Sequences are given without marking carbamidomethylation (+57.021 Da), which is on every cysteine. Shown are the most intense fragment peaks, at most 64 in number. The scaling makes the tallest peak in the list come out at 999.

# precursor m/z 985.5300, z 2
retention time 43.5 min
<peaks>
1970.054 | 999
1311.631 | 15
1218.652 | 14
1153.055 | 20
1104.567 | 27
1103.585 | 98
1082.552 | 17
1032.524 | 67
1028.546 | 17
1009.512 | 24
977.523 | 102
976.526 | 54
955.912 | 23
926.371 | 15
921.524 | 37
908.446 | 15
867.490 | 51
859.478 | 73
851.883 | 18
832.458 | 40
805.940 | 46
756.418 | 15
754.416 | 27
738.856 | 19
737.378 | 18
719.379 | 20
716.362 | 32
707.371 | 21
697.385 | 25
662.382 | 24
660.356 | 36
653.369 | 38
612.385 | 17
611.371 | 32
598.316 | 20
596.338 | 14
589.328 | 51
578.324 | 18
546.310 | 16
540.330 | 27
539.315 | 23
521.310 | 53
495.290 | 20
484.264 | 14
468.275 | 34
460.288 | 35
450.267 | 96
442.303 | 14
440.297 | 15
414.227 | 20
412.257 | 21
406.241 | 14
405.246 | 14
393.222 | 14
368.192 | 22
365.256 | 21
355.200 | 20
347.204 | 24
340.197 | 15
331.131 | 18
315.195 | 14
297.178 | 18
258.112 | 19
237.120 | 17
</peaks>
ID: GPVTIANTLAGDSLAEIATR (confidence 0.99)
Chemical formula: C84H144N24O30
Monoisotopic mass: 1969.0480 Da
Mass error: -1.3 ppm
From protein: Alpha/beta hydrolase family protein (CCNA_02851, A0A0H3CD92)
Species: Caulobacter vibrioides
Order not fixed by the main ion series: G1-T4, G11-L14, A18-R20
Peak labels:
* 347.204 = y3
* 355.200 = b4
* 450.267 = b5-H2O
* 460.288 = y4
* 468.275 = b5
* 521.310 = b6-H2O
* 539.315 = b6
* 589.328 = y5
* 596.338 = internal PVTIAN
* 653.369 = b7
* 660.356 = y6
* 707.371 = y14-H2O 2+
* 716.362 = y14 2+
* 737.378 = b8-NH3
* 754.416 = b8
* 756.418 = y7-NH3
* 867.490 = b9
* 976.526 = precursor-H2O 2+
* 977.523 = b11-H2O
* 1032.524 = y10
* 1103.585 = y11
* 1970.054 = precursor

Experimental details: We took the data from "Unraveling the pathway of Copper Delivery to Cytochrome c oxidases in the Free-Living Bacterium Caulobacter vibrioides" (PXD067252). The material is from Caulobacter vibrioides NA1000. Experimental condition: strain: NA1000; material: whole cells. The digesting enzyme was trypsin. Mass spectrometer: timsTOF Pro.